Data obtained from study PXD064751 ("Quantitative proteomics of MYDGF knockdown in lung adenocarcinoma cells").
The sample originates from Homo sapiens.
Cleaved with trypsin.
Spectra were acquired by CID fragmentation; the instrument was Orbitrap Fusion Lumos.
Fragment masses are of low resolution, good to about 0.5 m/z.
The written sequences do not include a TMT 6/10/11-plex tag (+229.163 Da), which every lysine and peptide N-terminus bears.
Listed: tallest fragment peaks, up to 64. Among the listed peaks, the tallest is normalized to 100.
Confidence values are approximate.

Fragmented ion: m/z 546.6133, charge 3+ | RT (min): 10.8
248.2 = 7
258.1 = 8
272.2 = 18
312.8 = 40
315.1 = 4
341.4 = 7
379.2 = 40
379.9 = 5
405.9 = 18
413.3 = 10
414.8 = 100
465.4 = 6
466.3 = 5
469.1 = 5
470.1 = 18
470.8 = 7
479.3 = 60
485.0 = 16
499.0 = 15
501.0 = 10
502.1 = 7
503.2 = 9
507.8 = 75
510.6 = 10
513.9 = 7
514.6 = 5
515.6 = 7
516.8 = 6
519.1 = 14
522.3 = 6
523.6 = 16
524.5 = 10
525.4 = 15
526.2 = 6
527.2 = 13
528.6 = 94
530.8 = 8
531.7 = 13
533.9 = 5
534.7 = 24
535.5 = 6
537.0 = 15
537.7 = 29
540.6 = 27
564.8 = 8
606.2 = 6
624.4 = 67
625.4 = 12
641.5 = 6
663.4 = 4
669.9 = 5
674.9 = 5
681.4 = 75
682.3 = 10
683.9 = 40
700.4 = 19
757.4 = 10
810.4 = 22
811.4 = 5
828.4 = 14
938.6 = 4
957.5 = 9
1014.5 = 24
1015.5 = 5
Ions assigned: b(9)++ 414.8; y(7)+ 681.4; b(11)++ 507.8; y(6)+ 624.4; b(10)++ 479.3; y(6)++ 312.8; b(15)++ 683.9; b(8)++ 379.2; b(11)+ 1014.5; y(8)+ 810.4; b(7)+ 700.4; y(2)+ 272.2; y(8)++ or b(9)-H2O++ 405.9; y(10)++ or b(10)-H2O++ 470.1; b(9)+ 828.4; y(5)+ 527.2; y(6)+ iso1 625.4; b(8)+ 757.4; b(10)+ 957.5; y(7)++ 341.4; y(11)++ 533.9; b(11)+ iso1 1015.5; b(15)-H2O++ 674.9; y(7)-H2O+ 663.4; y(10)+ 938.6
ID: GGGGGGQGAEGPPGTPR (prob. 0.99)
Modifications: only the fixed ones
Calculated mass: 1636.8120 Da
Precursor mass error: +3.7 ppm
Explained intensity: 60%
Cleavages seen: 8 of 16
Taxon: Homo sapiens